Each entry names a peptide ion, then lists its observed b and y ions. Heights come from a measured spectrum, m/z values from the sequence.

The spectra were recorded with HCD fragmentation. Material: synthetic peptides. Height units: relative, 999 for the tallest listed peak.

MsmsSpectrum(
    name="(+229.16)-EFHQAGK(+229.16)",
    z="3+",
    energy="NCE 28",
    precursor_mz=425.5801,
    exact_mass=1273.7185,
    peaks=[(217.1522,80,"y2++"),(252.6708,20,"y3++"),(316.7001,80,"y4++"),(322.1737,270,"b3++"),(359.2128,110,"b1"),(376.2757,130,"y1"),(385.2296,20,"y5++"),(386.2030,959,"b4++"),(421.7216,330,"b5++"),(433.2972,859,"y2"),(450.2323,50,"b6++"),(458.7637,20,"y6++"),(504.3343,999,"y3"),(506.2812,320,"b2"),(632.3929,170,"y4"),(643.3401,659,"b3")]
)

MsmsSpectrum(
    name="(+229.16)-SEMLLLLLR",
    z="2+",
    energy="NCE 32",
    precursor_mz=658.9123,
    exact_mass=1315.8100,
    peaks=[(175.1190,949,"y1"),(288.2030,70,"y2"),(317.2022,160,"b1"),(401.2871,70,"y3"),(446.2448,270,"b2"),(514.3712,70,"y4"),(577.2853,170,"b3"),(627.4552,100,"y5"),(690.3694,410,"b4"),(740.5392,110,"y6"),(803.4534,889,"b5"),(871.5798,270,"y7"),(916.5375,999,"b6"),(1000.6224,200,"y8"),(1029.6216,689,"b7"),(1142.7057,300,"b8")]
)

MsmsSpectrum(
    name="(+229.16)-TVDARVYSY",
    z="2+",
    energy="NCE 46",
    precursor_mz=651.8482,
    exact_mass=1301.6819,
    peaks=[(182.0812,150,"y1"),(269.1132,160,"y2"),(331.2179,320,"b1"),(386.7294,90,"b5++"),(430.2863,210,"b2"),(432.1765,10,"y3"),(517.7952,10,"b7++"),(545.3132,999,"b3"),(616.3503,220,"b4"),(758.3832,500,"y6"),(873.4101,30,"y7"),(972.4785,20,"y8")]
)

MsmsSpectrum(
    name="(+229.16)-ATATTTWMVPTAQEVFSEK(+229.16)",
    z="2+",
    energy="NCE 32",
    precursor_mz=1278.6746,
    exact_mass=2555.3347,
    peaks=[(301.2073,180,"b1"),(376.2757,450,"y1"),(402.2550,230,"b2"),(473.2921,250,"b3"),(505.3183,170,"y2"),(574.3398,360,"b4"),(592.3503,370,"y3"),(675.3875,350,"b5"),(739.4188,370,"y4"),(776.4351,589,"b6"),(838.4872,210,"y5"),(962.5145,470,"b7"),(967.5298,120,"y6"),(1093.5549,819,"b8"),(1095.5884,170,"y7"),(1166.6255,110,"y8"),(1192.6234,999,"b9"),(1364.7260,989,"y10"),(1594.8348,100,"y12")]
)

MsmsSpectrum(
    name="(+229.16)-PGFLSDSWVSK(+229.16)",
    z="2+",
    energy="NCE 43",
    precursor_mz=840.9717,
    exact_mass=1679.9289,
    peaks=[(327.2230,60,"b1"),(376.2757,739,"y1"),(384.2444,869,"b2"),(463.3078,999,"y2"),(531.3129,919,"b3"),(562.3762,340,"y3"),(644.3969,310,"b4"),(731.4290,140,"b5"),(748.4555,140,"y4"),(835.4875,320,"y5"),(846.4559,749,"b6"),(933.4879,290,"b7"),(950.5145,50,"y6"),(1037.5465,110,"y7"),(1119.5673,90,"b8"),(1150.6306,40,"y8"),(1218.6356,40,"b9"),(1297.6990,20,"y9"),(1305.6677,10,"b10"),(1354.7205,10,"y10")]
)

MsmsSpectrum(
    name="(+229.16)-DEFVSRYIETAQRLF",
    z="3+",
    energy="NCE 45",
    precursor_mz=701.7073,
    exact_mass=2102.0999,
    peaks=[(166.0863,180,"y1"),(279.1703,70,"y2"),(345.1971,420,"b1"),(435.2714,50,"y3"),(474.2397,749,"b2"),(482.2585,230,"b6++"),(563.3300,60,"y4"),(563.7902,150,"b7++"),(621.3082,999,"b3"),(634.3671,180,"y5"),(684.8535,380,"b9++"),(692.3726,160,"y11++"),(720.3766,420,"b4"),(735.4148,450,"y6"),(770.8959,70,"b11++"),(807.4086,200,"b5"),(834.9252,80,"b12++"),(864.4574,240,"y7"),(977.5414,210,"y8"),(1140.6047,150,"y9")]
)